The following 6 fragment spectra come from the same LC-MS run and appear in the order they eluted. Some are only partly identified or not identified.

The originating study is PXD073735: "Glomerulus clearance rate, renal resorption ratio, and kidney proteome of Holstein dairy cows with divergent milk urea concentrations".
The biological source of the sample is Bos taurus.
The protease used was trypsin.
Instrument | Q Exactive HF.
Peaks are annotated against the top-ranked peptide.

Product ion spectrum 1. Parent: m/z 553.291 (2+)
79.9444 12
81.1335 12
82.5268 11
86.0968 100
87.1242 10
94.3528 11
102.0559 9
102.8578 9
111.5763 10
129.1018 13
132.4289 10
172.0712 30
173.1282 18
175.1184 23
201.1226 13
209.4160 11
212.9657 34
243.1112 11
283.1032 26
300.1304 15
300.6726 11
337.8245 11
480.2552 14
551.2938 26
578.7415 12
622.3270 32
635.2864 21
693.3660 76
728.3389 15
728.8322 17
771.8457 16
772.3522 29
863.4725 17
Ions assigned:
175.1184  y1 +R
480.2552  y4 +YAA
551.2938  y5 +A
622.3270  y6 +A
693.3660  y7 +A
863.4725  y9 +GI
172.0712  b2 +GN
243.1112  b3 +A
300.1304  b4 +G
283.1032  b4-NH3
772.3522  b9-NH3
86.0968  L/I immonium
Sequence: GNAGIAAAYAAR (prob. 99%)
Matched intensity: 58%

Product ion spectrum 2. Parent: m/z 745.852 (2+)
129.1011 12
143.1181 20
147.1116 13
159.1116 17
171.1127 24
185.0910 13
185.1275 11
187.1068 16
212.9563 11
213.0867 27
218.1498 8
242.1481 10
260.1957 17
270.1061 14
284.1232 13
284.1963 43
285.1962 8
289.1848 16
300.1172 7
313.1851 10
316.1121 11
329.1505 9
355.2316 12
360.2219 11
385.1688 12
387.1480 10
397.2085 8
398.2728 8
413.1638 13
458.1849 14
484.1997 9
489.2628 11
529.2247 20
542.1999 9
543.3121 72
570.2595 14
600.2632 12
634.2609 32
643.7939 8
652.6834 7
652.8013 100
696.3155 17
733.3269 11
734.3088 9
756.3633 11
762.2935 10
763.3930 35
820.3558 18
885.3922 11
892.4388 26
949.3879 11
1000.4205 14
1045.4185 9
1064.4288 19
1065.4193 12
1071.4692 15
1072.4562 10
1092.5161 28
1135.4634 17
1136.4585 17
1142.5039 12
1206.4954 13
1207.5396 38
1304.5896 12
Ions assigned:
147.1116  y1 +K
260.1957  y2 +L
543.3121  y5 +PGE
763.3930  y7 +GY
892.4388  y8 +E
1092.5161  y10 +GE(me)
1207.5396  y11 +D
1304.5896  y12 +P
652.8013  y12^2
696.3155  y13^2 +S
187.1068  b2 +VS
129.1011  y1-H2O
643.7939  y12-H2O^2
159.1116  a2
270.1061  int(PDG)
284.1232  int(PGE)
300.1172  int(SPD)
316.1121  int(DGE(me))
387.1480  int(GE(me)EG)
397.2085  int(PGEL)
413.1638  int(PDGE(me))
Sequence: VSPDGE(me)EGYPGELK (prob. 85%)
Matched intensity: 45%

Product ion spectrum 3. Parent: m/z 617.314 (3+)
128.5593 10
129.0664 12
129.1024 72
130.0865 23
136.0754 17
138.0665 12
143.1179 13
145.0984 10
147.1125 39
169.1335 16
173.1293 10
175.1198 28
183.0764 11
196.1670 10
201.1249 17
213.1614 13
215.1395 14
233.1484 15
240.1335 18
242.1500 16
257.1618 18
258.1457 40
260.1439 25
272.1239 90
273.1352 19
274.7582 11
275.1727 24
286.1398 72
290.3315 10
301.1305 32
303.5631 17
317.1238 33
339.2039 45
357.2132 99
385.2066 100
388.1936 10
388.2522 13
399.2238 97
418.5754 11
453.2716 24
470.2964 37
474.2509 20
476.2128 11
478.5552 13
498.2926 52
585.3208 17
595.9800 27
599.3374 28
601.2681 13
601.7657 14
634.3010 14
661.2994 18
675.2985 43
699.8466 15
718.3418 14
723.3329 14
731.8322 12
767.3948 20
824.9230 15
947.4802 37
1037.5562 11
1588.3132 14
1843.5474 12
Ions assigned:
147.1125  y1 +K
275.1727  y2 +Q
388.2522  y3 +I
1037.5562  y10
301.1305  b2 +HY
601.2681  b5 +GDK
601.7657  b12^2
675.2985  b13^2 +F
731.8322  b14^2 +I
129.1024  y1-H2O
130.0865  y1-NH3
257.1618  y2-H2O
258.1457  y2-NH3
723.3329  b14-NH3^2
273.1352  a2
595.9800  precursor-CH4SO^3
136.0754  Y immonium
Sequence: HYGDKP(ox)VGM(ox)GGAFIIQK (prob. 60%) / H(ox)YGDKPVGM(ox)GGAFIIQK (prob. 10%)

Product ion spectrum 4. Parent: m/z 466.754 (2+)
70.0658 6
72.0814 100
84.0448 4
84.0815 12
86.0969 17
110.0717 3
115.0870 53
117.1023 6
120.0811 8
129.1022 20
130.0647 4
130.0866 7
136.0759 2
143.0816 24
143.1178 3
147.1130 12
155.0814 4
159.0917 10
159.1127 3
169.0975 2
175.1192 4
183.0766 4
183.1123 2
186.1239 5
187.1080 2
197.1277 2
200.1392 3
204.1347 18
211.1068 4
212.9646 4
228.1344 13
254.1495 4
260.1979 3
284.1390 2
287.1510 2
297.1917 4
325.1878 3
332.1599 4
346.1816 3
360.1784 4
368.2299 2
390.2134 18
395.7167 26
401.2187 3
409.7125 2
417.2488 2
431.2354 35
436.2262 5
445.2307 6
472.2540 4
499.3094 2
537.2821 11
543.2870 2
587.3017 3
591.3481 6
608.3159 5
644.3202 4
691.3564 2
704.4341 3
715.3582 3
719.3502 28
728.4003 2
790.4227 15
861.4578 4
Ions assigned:
147.1130  y1 +K
204.1347  y2 +G
390.2134  y3 +W
537.2821  y4 +F
608.3159  y5 +A
691.3564  y6 +T(-h2o)
346.1816  y6^2
790.4227  y7 +V
395.7167  y7^2
861.4578  y8 +A
431.2354  y8^2
143.0816  b2 +AA
325.1878  b4 +VT(-h2o)
543.2870  b6 +AF
129.1022  y1-H2O
130.0866  y1-NH3
186.1239  y2-H2O
187.1080  y2-NH3
115.0870  a2
297.1917  a4
155.0814  int(T(-h2o)A)
183.1123  int(VT(-h2o))
254.1495  int(AVT(-h2o))
401.2187  int(VT(-h2o)AF)
72.0814  V immonium
84.0815  K-NH3 immonium
120.0811  F immonium
159.0917  W immonium
Sequence: AAVT(-h2o)AFWGK (prob. 90%)
Matched intensity: 71%

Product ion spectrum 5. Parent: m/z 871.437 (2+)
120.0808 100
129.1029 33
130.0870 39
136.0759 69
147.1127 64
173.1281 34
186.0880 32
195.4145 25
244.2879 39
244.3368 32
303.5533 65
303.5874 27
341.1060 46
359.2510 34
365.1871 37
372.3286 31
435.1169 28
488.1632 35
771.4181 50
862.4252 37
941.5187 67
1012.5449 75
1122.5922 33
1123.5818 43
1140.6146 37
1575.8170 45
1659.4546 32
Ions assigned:
147.1127  y1 +K
365.1871  y3 +SM
771.4181  y7
941.5187  y9 +GI
1012.5449  y10 +A
1140.6146  y11 +Q
488.1632  b4
129.1029  y1-H2O
130.0870  y1-NH3
1122.5922  y11-H2O
1123.5818  y11-NH3
341.1060  b3-H2O
862.4252  precursor-NH3^2
Sequence: ENDEIQAGIHGVLSMK isolated at M+1 (prob. 90%)
Matched intensity: 50%

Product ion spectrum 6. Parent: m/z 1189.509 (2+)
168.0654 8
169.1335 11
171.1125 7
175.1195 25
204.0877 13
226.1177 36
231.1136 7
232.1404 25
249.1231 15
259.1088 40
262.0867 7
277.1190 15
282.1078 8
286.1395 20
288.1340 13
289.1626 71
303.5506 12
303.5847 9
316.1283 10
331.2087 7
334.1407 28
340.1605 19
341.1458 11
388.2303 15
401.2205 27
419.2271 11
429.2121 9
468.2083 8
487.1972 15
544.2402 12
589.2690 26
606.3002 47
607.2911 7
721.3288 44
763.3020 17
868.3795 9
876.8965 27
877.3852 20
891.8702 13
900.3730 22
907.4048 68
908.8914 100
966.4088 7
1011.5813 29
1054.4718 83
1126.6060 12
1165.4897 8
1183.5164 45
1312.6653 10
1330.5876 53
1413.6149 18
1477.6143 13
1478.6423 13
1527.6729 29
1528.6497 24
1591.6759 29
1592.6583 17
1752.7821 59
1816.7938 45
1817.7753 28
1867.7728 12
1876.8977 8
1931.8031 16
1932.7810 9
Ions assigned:
175.1195  y1 +R
232.1404  y2 +G
289.1626  y3 +G
388.2303  y4 +V
606.3002  y5 +W(diox)
721.3288  y6 +D
907.4048  y7 +W
1054.4718  y8 +F
1183.5164  y9 +E
1330.5876  y10 +F
1477.6143  y11 +M(ox)
1591.6759  y12 +N
1816.7938  y14 +PQ
908.8914  y14^2
1931.8031  y15 +D
966.4088  y15^2
277.1190  b2 +EF
334.1407  b3 +G
589.2690  y5-NH3
1527.6729  y12-CH4SO
1752.7821  y14-CH4SO
876.8965  y14-CH4SO^2
900.3730  y14-NH3^2
259.1088  b2-H2O
316.1283  b3-H2O
429.2121  b4-H2O
544.2402  b5-H2O
249.1231  a2
171.1125  int(GI)
226.1177  int(PQ)
262.0867  int(NM(ox))
286.1395  int(GID)
340.1605  int(PQN)
341.1458  int(DPQ)
487.1972  int(PQNM(ox))
Sequence: EFGIDPQNM(ox)FEFWDW(diox)VGGR (prob. 90%)
Matched intensity: 74%